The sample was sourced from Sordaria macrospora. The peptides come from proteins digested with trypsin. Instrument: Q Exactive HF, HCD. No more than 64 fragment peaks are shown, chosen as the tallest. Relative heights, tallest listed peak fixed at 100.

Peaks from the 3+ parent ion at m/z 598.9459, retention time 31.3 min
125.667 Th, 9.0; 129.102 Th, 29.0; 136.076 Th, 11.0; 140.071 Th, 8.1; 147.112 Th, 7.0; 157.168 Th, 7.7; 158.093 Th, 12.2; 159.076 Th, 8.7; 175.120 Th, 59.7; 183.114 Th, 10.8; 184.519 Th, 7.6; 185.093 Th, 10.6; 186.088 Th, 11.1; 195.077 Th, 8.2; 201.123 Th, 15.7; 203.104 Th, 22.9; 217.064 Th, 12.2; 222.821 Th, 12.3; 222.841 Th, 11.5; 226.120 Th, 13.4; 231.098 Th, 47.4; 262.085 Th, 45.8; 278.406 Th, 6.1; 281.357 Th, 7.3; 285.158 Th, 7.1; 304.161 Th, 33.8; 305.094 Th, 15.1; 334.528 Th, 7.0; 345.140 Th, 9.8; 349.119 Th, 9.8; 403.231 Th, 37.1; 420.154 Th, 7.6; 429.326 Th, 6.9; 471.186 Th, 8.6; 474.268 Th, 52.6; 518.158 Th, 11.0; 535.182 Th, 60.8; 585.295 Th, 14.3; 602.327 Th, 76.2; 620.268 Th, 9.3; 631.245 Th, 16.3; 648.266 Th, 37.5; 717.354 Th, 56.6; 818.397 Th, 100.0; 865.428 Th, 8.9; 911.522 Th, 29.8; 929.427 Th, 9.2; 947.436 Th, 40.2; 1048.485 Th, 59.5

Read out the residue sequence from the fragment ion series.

Precursor: m/z 598.9459; charge: 3+; neutral mass: 1793.816 Da.

Start at 19.018 (water plus a proton) and follow the y series from the C-terminus:
y1 175.120: +156.102 = R
y2 304.161: +129.041 = E
y3 403.231: +99.070 = V
y4 474.268: +71.037 = A
y5 602.327: +128.059 = Q
y6 717.354: +115.027 = D
y7 818.397: +101.043 = T
y8 947.436: +129.039 = E
y9 1048.485: +101.049 = T
Subtract the last y ion from the whole peptide (MH+): 746.34 = an unresolved gap

b-ion series, N-terminus onward, starting at 1.007 (a proton):
b2 262.085: +261.078 = a gap (could be C(+57.02) + T, or M(+15.99) + N, in either order)
b3 349.119: +87.034 = S
b4 420.154: +71.035 = A
b5 535.182: +115.028 = D
b6 648.266: +113.084 = L/I

The complement of y 1048.485 lies 99.08 from b 648.266: V

These singly charged ions give only part of the sequence: {261.078}SADLVTETDQAVER. Mass does not tell L from I, so L stands for either.

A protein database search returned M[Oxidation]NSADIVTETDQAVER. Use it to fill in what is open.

M[Oxidation]N accounts for the 261.078 gap (calc. 261.078).
The peptide's calculated mass is 1793.810 Da.

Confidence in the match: very strong
Assigned peaks: 175.120 y1+ | 304.161 y2+ | 403.231 y3+ | 474.268 y4+ | 602.327 y5+ | 717.354 y6+ | 818.397 y7+ | 947.436 y8+ | 1048.485 y9+ | 262.085 b2+ | 349.119 b3+ | 420.154 b4+ | 535.182 b5+ | 648.266 b6+ | 158.093 y1-NH3+ | 585.295 y5-NH3+ | 929.427 y8-H2O+ | 471.186 b5-CH4SO+ | 518.158 b5-NH3+ | 631.245 b6-NH3+ | 620.268 a6+ | 159.076 SA internal | 183.114 VT-H2O internal | 201.123 VT internal | 203.104 TE-CO internal | 231.098 TE internal | 345.140 TDQ internal